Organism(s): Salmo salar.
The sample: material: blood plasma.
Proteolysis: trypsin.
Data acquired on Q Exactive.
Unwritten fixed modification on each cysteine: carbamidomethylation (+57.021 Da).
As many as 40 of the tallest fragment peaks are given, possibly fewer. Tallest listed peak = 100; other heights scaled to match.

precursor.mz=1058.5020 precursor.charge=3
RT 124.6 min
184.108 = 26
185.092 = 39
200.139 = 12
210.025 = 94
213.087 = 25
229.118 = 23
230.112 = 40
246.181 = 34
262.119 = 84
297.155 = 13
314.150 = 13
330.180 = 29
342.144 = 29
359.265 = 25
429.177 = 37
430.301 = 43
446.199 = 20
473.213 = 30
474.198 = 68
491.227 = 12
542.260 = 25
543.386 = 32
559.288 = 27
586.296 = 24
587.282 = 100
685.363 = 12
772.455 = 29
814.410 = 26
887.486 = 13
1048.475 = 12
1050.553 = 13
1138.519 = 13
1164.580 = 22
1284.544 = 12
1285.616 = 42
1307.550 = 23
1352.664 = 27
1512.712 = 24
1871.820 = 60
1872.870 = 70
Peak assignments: 246.181 (y2), 359.265 (y3), 430.301 (y4), 543.386 (y5), 772.455 (y7), 887.486 (y8), 1050.553 (y9), 1164.580 (y10), 1352.664 (y12), 1512.712 (y13), 1871.820 (y16), 1048.475 (y18++), 1285.616 (y22++), 230.112 (b2), 491.227 (b4), 213.087 (b2-NH3), 473.213 (b4-H2O), 474.198 (b4-NH3), 586.296 (b5-H2O), 587.282 (b5-NH3), 685.363 (b6-H2O), 814.410 (b7-H2O), 1307.550 (b22-NH3++), 229.118 (internal VE), 262.119 (internal FN)
Proposed peptide: QTFNIVEVFSHPDFCTSNYDNDIALVK
P(correct): 0.99
Modified residues: only the fixed ones; Monoisotopic mass: 3172.4812 Da; Precursor error: +0.9 ppm; Protein match: trypsin (LOC101448046, M4V2E4); Position in protein: 57-83; Taxon: Salmo salar; Measured neutral mass: 3172.484 Da